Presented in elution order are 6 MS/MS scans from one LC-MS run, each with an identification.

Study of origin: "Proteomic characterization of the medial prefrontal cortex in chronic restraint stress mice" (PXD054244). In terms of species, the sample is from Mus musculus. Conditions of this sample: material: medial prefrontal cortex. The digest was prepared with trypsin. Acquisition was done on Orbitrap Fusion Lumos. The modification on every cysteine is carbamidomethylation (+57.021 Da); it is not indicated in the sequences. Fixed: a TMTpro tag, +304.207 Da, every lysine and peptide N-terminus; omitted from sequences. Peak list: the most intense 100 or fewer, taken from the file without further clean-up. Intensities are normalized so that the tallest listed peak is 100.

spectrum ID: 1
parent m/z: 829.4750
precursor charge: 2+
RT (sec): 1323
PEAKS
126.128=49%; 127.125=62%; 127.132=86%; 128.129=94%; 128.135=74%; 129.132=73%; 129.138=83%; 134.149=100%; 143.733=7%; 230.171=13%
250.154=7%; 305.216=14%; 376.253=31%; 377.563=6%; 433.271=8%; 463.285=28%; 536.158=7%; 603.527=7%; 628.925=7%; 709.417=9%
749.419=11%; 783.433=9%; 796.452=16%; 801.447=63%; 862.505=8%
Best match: QTSQISGSNK - 90%
Molecular formula: C57[13C]14H122N16[15N]4O24 | Taxon: Mus musculus | Measured neutral mass: 1656.935 Da
Matched peaks: 709.417: y_4, 796.452: y_5, 433.271: b_1, 749.419: b_4, 862.505: b_5, 305.216: whole tag, 126.128: reporter, 127.125: reporter, 127.132: reporter, 128.129: reporter, 128.135: reporter, 129.132: reporter, 129.138: reporter, 134.149: reporter

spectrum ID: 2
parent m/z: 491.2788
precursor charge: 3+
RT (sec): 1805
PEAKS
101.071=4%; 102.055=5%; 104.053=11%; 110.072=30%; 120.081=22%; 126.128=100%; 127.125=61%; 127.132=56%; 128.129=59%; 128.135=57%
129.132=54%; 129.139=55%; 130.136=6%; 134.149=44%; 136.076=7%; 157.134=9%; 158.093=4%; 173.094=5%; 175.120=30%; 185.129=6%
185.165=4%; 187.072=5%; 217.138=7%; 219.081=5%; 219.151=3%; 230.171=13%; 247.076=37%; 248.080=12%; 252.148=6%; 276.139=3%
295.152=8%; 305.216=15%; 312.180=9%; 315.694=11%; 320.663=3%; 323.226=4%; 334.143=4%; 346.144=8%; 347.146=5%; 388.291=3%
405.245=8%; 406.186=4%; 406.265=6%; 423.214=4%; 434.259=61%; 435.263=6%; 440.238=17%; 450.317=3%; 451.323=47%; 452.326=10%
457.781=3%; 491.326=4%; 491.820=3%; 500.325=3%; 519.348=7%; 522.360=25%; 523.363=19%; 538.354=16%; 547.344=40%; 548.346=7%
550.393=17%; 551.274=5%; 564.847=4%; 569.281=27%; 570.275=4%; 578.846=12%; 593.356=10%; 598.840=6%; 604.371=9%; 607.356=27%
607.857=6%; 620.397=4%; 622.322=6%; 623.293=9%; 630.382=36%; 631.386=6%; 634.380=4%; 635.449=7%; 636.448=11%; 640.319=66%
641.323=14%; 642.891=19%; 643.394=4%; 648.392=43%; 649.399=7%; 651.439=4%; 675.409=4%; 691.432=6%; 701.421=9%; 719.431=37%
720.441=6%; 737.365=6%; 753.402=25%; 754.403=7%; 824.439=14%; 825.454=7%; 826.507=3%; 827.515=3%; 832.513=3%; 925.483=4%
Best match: ELTALAEQHR - 99%
Molecular formula: C57[13C]7H107N17[15N]2O20 | Taxon: Mus musculus | Measured neutral mass: 1470.815 Da
Matched peaks: 175.120: y_1, 312.180: y_2, 440.238: y_3, 569.281: y_4, 640.319: y_5, 320.663: y_5(2+), 753.402: y_6, 824.439: y_7, 925.483: y_8, 434.259: b_1, 547.344: b_2, 648.392: b_3, 719.431: b_4, 832.513: b_5, 158.093: y_1-17, 295.152: y_2-17, 423.214: y_3-17, 551.274: y_4-18, 276.139: y_4-18(2+), 623.293: y_5-17, 630.382: b_3-18, 701.421: b_4-18, 406.265: a_1, 519.348: a_2, 620.397: a_3, 691.432: a_4, 157.134: internal AL-28, 173.094: internal TA, 185.129: internal AL, 101.071: immonium Q, 102.055: immonium E, 110.072: immonium H, 305.216: whole tag, 126.128: reporter, 127.125: reporter, 127.132: reporter, 128.129: reporter, 128.135: reporter, 129.132: reporter, 129.139: reporter, 130.136: reporter, 134.149: reporter, 435.263: b_1 isotope, 548.346: b_2 isotope, 631.386: b_3-18 isotope, 641.323: y_5 isotope, 649.399: b_3 isotope, 720.441: b_4 isotope, 754.403: y_6 isotope

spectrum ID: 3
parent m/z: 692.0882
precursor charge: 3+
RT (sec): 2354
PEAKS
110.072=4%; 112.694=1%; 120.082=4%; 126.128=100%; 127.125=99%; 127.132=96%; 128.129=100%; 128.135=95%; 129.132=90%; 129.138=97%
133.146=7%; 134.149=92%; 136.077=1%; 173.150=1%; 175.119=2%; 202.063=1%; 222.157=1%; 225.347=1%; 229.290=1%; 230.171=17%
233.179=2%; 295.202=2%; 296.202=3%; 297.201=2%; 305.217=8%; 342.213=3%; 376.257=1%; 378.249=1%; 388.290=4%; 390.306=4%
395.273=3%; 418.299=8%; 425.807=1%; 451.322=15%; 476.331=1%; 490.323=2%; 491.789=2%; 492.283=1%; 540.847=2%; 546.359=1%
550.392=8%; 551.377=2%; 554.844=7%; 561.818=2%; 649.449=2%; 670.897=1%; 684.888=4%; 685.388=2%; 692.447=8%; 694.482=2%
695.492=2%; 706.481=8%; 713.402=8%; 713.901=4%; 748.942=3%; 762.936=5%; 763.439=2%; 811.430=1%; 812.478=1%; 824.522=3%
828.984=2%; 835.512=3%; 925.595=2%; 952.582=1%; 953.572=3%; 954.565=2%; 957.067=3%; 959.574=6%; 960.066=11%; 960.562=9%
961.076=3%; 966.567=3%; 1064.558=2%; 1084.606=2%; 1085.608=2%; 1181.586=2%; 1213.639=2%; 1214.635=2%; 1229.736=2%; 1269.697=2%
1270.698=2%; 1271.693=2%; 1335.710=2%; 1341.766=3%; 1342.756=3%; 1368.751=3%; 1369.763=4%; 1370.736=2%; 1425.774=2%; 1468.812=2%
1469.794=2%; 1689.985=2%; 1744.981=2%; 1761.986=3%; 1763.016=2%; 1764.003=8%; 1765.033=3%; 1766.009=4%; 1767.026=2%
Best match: LKEEMEGVVK - 99%
Molecular formula: C74[13C]21H163N15[15N]6O26S | Taxon: Mus musculus | Measured neutral mass: 2073.243 Da
Matched peaks: 451.322: y_1, 550.392: y_2, 649.449: y_3, 706.481: y_4, 835.512: y_5, 966.567: y_6, 828.984: y_9(2+), 418.299: b_1, 425.807: b_2(2+), 490.323: b_3(2+), 554.844: b_4(2+), 1368.751: b_6, 684.888: b_6(2+), 1425.774: b_7, 713.402: b_7(2+), 762.936: b_8(2+), 812.478: b_9(2+), 390.306: a_1, 305.217: whole tag, 126.128: reporter, 127.125: reporter, 127.132: reporter, 128.129: reporter, 128.135: reporter, 129.132: reporter, 129.138: reporter, 133.146: reporter, 134.149: reporter, 685.388: b_6(2+) isotope, 713.901: b_7(2+) isotope, 763.439: b_8(2+) isotope, 1369.763: b_6 isotope

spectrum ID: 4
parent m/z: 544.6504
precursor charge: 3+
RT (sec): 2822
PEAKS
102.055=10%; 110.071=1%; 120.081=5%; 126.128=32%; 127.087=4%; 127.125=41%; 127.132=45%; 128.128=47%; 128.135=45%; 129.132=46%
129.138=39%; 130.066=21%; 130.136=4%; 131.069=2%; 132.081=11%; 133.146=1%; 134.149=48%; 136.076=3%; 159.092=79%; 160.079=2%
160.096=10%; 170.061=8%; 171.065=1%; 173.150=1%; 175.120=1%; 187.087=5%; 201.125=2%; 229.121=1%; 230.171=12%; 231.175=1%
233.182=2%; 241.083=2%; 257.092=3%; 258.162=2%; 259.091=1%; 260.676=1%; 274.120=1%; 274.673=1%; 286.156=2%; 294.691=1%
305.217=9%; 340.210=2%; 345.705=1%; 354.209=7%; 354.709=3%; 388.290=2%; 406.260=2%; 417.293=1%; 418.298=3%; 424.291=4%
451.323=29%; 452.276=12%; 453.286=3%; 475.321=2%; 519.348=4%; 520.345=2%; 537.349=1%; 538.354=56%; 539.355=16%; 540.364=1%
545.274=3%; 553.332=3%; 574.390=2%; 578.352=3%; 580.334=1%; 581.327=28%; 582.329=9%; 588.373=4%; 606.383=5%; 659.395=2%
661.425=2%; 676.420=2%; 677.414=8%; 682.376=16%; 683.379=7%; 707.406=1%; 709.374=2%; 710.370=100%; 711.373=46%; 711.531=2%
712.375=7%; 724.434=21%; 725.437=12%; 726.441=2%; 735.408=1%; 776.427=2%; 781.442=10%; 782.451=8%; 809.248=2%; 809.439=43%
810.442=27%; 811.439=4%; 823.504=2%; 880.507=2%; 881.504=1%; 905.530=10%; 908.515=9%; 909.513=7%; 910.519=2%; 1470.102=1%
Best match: FEEVVWSK - 99%
Molecular formula: C65[13C]14H120N12[15N]4O20 | Taxon: Mus musculus | Measured neutral mass: 1630.929 Da
Matched peaks: 451.323: y_1, 538.354: y_2, 724.434: y_3, 823.504: y_4, 581.327: b_2, 710.370: b_3, 809.439: b_4, 908.515: b_5, 520.345: y_2-18, 260.676: y_2-18(2+), 707.406: y_3-17, 354.209: y_3-17(2+), 424.291: a_1, 553.332: a_2, 682.376: a_3, 781.442: a_4, 880.507: a_5, 201.125: internal EV-28, 229.121: internal EV, 241.083: internal EE-18, 258.162: internal VW-28, 259.091: internal EE, 274.120: internal WS, 286.156: internal VW, 102.055: immonium E, 120.081: immonium F, 159.092: immonium W, 305.217: whole tag, 126.128: reporter, 127.125: reporter, 127.132: reporter, 128.128: reporter, 128.135: reporter, 129.132: reporter, 129.138: reporter, 130.136: reporter, 133.146: reporter, 134.149: reporter, 160.096: immonium W isotope, 354.709: y_3-17(2+) isotope, 539.355: y_2 isotope, 582.329: b_2 isotope, 683.379: a_3 isotope, 711.373: b_3 isotope, 712.375: b_3 2nd isotope, 725.437: y_3 isotope, 726.441: y_3 2nd isotope, 782.451: a_4 isotope, 810.442: b_4 isotope, 811.439: b_4 2nd isotope, 881.504: a_5 isotope, 909.513: b_5 isotope, 910.519: b_5 2nd isotope

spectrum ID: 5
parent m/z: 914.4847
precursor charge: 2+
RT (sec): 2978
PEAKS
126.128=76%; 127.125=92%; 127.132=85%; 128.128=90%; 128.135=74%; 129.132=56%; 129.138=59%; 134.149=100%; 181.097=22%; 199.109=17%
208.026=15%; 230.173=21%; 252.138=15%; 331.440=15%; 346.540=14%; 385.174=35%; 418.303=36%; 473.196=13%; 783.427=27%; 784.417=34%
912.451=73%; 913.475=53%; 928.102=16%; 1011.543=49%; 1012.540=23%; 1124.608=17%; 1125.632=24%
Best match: IYSDEVLPTADTTV - 90%
Molecular formula: C75[13C]7H131N15[15N]2O29 | Taxon: Mus musculus | Measured neutral mass: 1826.955 Da
Matched peaks: 418.303: b_1, 783.427: b_4, 1011.543: b_6, 1124.608: b_7, 181.097: internal PT-18, 199.109: internal PT, 385.174: internal PTAD, 126.128: reporter, 127.125: reporter, 127.132: reporter, 128.128: reporter, 128.135: reporter, 129.132: reporter, 129.138: reporter, 134.149: reporter, 1012.540: b_6 isotope

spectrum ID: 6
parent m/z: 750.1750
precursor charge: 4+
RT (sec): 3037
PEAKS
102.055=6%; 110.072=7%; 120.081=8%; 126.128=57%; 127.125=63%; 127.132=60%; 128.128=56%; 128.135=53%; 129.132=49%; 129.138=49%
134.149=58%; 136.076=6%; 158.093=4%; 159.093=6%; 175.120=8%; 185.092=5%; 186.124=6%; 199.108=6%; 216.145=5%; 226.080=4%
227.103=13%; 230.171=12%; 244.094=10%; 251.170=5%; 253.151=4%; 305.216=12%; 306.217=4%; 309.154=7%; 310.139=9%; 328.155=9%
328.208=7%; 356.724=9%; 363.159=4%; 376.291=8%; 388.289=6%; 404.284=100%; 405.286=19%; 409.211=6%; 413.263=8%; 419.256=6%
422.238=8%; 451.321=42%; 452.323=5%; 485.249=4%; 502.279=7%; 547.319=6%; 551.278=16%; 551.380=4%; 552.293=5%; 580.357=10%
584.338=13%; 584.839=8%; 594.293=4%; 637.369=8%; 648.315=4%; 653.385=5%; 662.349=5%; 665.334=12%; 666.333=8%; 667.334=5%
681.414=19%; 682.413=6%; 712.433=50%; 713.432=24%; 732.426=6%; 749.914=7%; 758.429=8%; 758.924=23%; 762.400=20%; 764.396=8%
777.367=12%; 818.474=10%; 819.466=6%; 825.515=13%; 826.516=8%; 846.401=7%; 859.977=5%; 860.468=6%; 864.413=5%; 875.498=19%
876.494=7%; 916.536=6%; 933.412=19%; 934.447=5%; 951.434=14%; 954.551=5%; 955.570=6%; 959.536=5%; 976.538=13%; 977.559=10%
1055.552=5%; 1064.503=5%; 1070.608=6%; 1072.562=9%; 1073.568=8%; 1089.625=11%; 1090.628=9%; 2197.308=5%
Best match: VPPGGLENVLTTPETVLTGHTEK - 99%
Molecular formula: C121[13C]14H223N29[15N]4O42 | Taxon: Mus musculus | Measured neutral mass: 2996.671 Da
Matched peaks: 451.321: y_1, 580.357: y_2, 681.414: y_3, 818.474: y_4, 875.498: y_5, 976.538: y_6, 1089.625: y_7, 758.429: y_11(2+), 404.284: b_1, 712.433: b_5, 825.515: b_6, 954.551: b_7, 376.291: a_1, 309.154: internal PPGG, 422.238: internal PPGGL, 102.055: immonium E, 110.072: immonium H, 305.216: whole tag, 126.128: reporter, 127.125: reporter, 127.132: reporter, 128.128: reporter, 128.135: reporter, 129.132: reporter, 129.138: reporter, 134.149: reporter, 306.217: whole tag isotope, 405.286: b_1 isotope, 452.323: y_1 isotope, 682.413: y_3 isotope, 713.432: b_5 isotope, 826.516: b_6 isotope, 876.494: y_5 isotope, 1090.628: y_7 isotope